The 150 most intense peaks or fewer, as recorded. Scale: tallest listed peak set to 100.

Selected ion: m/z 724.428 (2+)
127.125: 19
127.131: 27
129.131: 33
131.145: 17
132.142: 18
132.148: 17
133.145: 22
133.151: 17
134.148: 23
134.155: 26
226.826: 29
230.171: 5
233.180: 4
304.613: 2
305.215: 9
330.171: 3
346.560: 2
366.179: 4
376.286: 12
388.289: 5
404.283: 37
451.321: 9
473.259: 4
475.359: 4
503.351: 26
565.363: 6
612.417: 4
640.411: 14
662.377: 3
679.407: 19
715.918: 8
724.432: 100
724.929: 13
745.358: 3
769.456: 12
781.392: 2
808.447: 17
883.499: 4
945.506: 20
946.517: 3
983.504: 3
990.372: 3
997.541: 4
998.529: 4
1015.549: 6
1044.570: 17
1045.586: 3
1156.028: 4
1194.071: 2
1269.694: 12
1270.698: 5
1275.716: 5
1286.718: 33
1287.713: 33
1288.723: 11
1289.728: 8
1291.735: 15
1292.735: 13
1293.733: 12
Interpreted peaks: 451.321: y1+ +K(tmtpro); 565.363: y2+ +N; 679.407: y3+ +N; 808.447: y4+ +E; 945.506: y5+ +H; 473.259: y5++; 1044.570: y6+ +V; 404.283: b1+ +(tmtpro)-V; 503.351: b2+ +V; 640.411: b3+ +H; 769.456: b4+ +E; 883.499: b5+ +N; 997.541: b6+ +N; 662.377: y3-NH3+; 376.286: a1+; 475.359: a2+; 612.417: a3+; 715.918: precursor-NH3++; 724.432: precursor++; 366.179: int. VHE; 305.215: intact tag; 127.125: reporter ion; 127.131: reporter ion; 129.131: reporter ion; 131.145: reporter ion; 132.142: reporter ion; 132.148: reporter ion; 133.145: reporter ion; 133.151: reporter ion; 134.148: reporter ion; 134.155: reporter ion; 724.929: precursor++ M+1; 946.517: y5+ M+1
Ranked matches:
#1 (tmtpro)-VVHENNK(tmtpro) (prob. 0.99)
Chemical formula: C51[13C]14H108N14[15N]4O18
Monoisotopic mass: 1446.8440 Da
Intensity explained: 72%
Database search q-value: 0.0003
Protein match: KAP NTPase domain-containing protein (Bd0194, Q6MR98)
Location: 160-166
Protein's organism: Bdellovibrio bacteriovorus

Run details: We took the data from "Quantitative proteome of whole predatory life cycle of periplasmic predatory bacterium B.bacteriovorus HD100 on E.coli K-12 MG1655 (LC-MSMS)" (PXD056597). The sample analysed here came from Bdellovibrio bacteriovorus HD100. Sample conditions: strain: HD100 and K-12 MG1655; material: cell pellet; genotype: wild type; medium: Ca/HEPES buffer. Proteolysis was carried out with trypsin. Run on Orbitrap Fusion Lumos.